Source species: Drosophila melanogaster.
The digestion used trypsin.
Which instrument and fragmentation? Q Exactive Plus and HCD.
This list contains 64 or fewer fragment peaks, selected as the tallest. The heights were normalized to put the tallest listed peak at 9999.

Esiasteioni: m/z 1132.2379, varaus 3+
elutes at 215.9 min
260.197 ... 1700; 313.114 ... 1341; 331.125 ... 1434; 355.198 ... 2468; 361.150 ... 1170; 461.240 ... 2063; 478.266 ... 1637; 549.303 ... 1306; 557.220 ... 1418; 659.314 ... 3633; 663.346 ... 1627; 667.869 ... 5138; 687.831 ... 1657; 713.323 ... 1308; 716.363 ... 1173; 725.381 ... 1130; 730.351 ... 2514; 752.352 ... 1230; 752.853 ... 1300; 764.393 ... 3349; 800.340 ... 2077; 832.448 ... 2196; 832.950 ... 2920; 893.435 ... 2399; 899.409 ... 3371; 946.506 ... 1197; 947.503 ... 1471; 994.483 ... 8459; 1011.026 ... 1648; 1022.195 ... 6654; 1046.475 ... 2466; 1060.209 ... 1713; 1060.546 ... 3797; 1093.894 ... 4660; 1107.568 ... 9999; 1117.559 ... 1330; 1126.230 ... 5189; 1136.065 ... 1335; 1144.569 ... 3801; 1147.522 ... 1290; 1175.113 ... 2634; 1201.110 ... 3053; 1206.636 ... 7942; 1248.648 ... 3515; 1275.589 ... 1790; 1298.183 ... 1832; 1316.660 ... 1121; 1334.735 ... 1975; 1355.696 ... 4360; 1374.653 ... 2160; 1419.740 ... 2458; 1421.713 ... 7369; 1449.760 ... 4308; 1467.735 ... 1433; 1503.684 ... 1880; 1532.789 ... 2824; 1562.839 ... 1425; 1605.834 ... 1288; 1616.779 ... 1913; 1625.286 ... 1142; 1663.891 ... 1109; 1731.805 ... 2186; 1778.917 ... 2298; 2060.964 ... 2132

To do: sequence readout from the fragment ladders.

At charge 3+, a precursor m/z of 1132.2379 gives a neutral mass of 3393.692 Da.

Starting from water plus a proton (19.018), the y series reads from the C-terminus:
y2 260.197: +241.179 = possibly K + L/I (order not shown)
y ion 478.266: +218.069 = possibly A + M(+15.99), or M + S (order not shown)
y ion 549.303: +71.037 = A
y ion 663.346: +114.043 = N
y ion 764.393: +101.047 = T
y ion 893.435: +129.042 = E
y ion 994.483: +101.048 = T
y ion 1107.568: +113.085 = L/I
y ion 1206.636: +99.068 = V
y ion 1334.735: +128.099 = K
y ion 1449.760: +115.025 = D
y ion 1562.839: +113.079 = L/I
y ion 1663.891: +101.052 = T
y ion 1778.917: +115.026 = D
Subtract the last y ion from the whole peptide (MH+): 1615.78 = a stretch of undetermined residues

b-ion ladder, read starting at the N-terminus, from a single proton (1.007):
b ion 331.125: +330.118 = a stretch of undetermined residues
b ion 557.220: +226.095 = possibly E + P (order not shown)
b ion 800.340: +243.120 = possibly D + K, or G + W, or R + S (order not shown)
b ion 899.409: +99.069 = V
b ion 1046.475: +147.066 = F
b ion 1147.522: +101.047 = T
b ion 1275.589: +128.067 = Q
b ion 1374.653: +99.064 = V
b ion 1503.684: +129.031 = E
b ion 1616.779: +113.095 = L/I
b ion 1731.805: +115.026 = D
b ion 2060.964: +329.159 = a stretch of undetermined residues

Partial sequence: [gap 330.118][gap 226.095][gap 243.120]VFTQVELDTLDKVLTETNA[gap 218.069][gap 241.179]. Any L could be I.

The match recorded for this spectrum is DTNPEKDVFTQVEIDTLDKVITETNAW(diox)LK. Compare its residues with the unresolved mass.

Gap 330.118 -> DTN (330.118)
Gap 226.095 -> PE (226.095)
Gap 243.120 -> KD (243.122)
Gap 218.069 -> W(diox) (218.069)
Gap 241.179 -> LK (241.179)
The whole peptide comes to 3393.683 Da, against 3393.692 measured.

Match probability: 90%
Identified fragments: 260.197 -> y(2); 313.114 -> b(3)-H2O; 331.125 -> b(3); 355.198 -> PEK internal; 461.240 -> y(3)-NH3; 478.266 -> y(3); 549.303 -> y(4); 557.220 -> b(5); 663.346 -> y(5); 667.869 -> y(11)++; 687.831 -> b(12)++; 716.363 -> PEKDVF internal; 725.381 -> y(12)++; 752.352 -> b(13)++; 752.853 -> b(13)++ 13C; 764.393 -> y(6); 800.340 -> b(7); 832.448 -> y(14)++; 832.950 -> y(14)++ 13C; 893.435 -> y(7); 899.409 -> b(8); 946.506 -> y(16)++; 994.483 -> y(8); 1011.026 -> y(17)++; 1022.195 -> y(26)+++; 1046.475 -> b(9); 1060.209 -> y(27)+++; 1060.546 -> y(27)+++ 13C; 1093.894 -> y(28)+++; 1107.568 -> y(9); 1126.230 -> parent-H2O+++; 1136.065 -> b(20)-NH3++; 1144.569 -> b(20)++; 1147.522 -> b(10); 1175.113 -> y(20)++; 1201.110 -> b(21)++; 1206.636 -> y(10); 1248.648 -> y(21)++; 1275.589 -> b(11); 1298.183 -> y(22)++; 1334.735 -> y(11); 1355.696 -> y(23)++; 1374.653 -> b(12); 1419.740 -> y(24)++; 1449.760 -> y(12); 1503.684 -> b(13); 1532.789 -> y(26)++; 1562.839 -> y(13); 1616.779 -> b(14); 1663.891 -> y(14); 1731.805 -> b(15); 1778.917 -> y(15); 2060.964 -> b(18)